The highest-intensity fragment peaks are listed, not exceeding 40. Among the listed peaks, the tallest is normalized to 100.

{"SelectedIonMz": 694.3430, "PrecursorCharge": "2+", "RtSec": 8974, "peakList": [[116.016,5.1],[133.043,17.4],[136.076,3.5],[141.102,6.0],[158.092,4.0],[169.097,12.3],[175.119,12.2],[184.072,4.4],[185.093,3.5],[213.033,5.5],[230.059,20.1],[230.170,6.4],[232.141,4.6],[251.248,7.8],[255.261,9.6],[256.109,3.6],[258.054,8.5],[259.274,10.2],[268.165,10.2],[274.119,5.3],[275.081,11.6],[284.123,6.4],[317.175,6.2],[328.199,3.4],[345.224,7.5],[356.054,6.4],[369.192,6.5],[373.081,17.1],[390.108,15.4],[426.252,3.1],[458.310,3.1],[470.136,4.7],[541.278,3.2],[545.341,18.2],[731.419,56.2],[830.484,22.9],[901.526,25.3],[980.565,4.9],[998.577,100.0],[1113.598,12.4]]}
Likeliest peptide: C[Carbamidomethyl]NDPAVWSLLGR
Reliability: almost certain
Other contenders: none found
Formula: C60H94N18O18S; Intensity explained: 80%; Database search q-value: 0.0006; From protein: Clathrin heavy chain (MGAL_10B026917, A0A8B6GYC9); Protein positions: 1108-1119; Species: Mytilus galloprovincialis; Residues the ladder does not order: C1-N2
Annotated peaks: [(175.119, "y1"), (232.141, "y2"), (345.224, "y3"), (458.310, "y4"), (545.341, "y5"), (731.419, "y6"), (830.484, "y7"), (901.526, "y8"), (998.577, "y9"), (1113.598, "y10"), (275.081, "b2"), (390.108, "b3"), (158.092, "y1-NH3"), (328.199, "y3-NH3"), (980.565, "y9-H2O"), (258.054, "b2-NH3"), (373.081, "b3-NH3"), (470.136, "b4-NH3"), (133.043, "a1"), (141.102, "internal PA-CO"), (169.097, "internal PA"), (256.109, "internal WS-H2O"), (268.165, "internal PAV"), (274.119, "internal WS"), (284.123, "internal DPA"), (541.278, "internal PAVWS")]

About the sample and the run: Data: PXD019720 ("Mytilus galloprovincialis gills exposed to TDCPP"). Species: Mytilus galloprovincialis. Proteins were proteolysed with trypsin. Spectra were acquired on LTQ Orbitrap Elite.